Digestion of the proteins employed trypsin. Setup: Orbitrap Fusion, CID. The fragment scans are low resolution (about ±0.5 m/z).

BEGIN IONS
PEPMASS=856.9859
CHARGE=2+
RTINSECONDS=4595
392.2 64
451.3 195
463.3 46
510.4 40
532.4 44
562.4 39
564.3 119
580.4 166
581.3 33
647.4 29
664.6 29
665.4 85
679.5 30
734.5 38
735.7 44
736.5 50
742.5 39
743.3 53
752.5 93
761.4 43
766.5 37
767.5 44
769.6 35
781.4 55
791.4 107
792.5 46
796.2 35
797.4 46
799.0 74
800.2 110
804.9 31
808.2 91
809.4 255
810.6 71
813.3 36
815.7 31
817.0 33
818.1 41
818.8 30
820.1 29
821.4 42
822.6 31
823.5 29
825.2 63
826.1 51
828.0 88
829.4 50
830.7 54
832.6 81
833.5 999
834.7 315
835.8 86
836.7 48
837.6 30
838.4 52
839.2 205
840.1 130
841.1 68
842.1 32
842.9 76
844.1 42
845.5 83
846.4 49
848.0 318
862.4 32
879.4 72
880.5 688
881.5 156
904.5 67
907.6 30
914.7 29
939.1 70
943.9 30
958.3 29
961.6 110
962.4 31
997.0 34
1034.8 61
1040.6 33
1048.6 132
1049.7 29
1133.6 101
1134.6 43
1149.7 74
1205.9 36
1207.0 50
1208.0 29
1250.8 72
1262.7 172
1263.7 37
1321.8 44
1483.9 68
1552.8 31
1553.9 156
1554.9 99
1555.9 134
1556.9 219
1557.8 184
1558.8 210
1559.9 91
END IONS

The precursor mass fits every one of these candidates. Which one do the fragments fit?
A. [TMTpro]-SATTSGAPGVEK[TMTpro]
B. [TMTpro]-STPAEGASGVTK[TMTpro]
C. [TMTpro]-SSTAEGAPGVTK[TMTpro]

Answer: A

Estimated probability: 99%
Assignments: 392.2 (b1); 451.3 (y1); 463.3 (b2); 562.4 (y2-H2O); 564.3 (b3); 580.4 (y2); 581.3 (y2 M+1); 647.4 (b4-H2O); 665.4 (b4); 679.5 (y3); 734.5 (b5-H2O); 736.5 (y4); 752.5 (b5); 781.4 (a6); 791.4 (b6-H2O); 792.5 (b6-H2O M+1); 809.4 (b6); 833.5 (y5); 834.7 (y5 M+1); 848.0 (p-H2O²⁺); 880.5 (b7); 881.5 (b7 M+1); 904.5 (y6); 961.6 (y7); 962.4 (y7 M+1); 1048.6 (y8); 1049.7 (y8 M+1); 1133.6 (b10); 1134.6 (b10 M+1); 1149.7 (y9); 1250.8 (y10); 1262.7 (b11); 1263.7 (b11 M+1); 1321.8 (y11)